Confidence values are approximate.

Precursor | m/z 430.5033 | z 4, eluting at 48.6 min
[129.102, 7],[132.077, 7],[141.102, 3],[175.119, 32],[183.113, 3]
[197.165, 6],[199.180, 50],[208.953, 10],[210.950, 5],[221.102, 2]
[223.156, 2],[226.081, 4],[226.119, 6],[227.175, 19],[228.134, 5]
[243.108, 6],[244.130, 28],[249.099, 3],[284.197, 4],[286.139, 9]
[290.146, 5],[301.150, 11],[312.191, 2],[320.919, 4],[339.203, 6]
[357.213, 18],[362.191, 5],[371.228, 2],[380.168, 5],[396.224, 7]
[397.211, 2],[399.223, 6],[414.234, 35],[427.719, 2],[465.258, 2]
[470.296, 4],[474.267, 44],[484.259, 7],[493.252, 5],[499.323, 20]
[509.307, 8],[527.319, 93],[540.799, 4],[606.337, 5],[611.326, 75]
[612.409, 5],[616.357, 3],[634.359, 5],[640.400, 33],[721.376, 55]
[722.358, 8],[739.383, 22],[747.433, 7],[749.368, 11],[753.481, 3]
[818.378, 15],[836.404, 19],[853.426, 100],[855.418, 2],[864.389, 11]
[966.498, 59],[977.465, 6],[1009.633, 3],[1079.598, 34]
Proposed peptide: KDIGIILINQHIADR
How sure: 99%
Formula: C76H131N23O22 | Theoretical neutral mass: 1717.9839 Da | Intensity explained: 78% | Bonds covered: 12 of 14 | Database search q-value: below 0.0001 | Order not fixed by the main ion series: K1-D2, I12-A13
Peak identities: 853.426: y7+ | 527.319: b5+ | 611.326: y5+ | 721.376: y6-H2O+ | 199.180: internal II-CO | 474.267: y4+ | 414.234: b4+ | 1079.598: y9+ | 640.400: b6+ | 175.119: y1+ | 244.130: b2+ | 739.383: y6+ | 499.323: a5+ | 227.175: internal II | 836.404: y7-NH3+ | 357.213: b3+ | 286.139: internal DIG | 509.307: b5-H2O+ | 722.358: y6-NH3+ | 396.224: b4-H2O+ | 399.223: internal DIGI | 226.119: b2-H2O+ | 243.108: internal NQ | 339.203: b3-H2O+ | 290.146: y2+ | 228.134: internal IN | 493.252: internal INQH | 612.409: a6+ | 380.168: internal NQH | 284.197: internal IGI | 753.481: b7+ | 397.211: b4-NH3+ | 312.191: b6-NH3++

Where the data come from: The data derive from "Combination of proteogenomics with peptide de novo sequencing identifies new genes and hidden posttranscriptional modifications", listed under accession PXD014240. This one is from Sordaria macrospora. Proteins were digested with trypsin.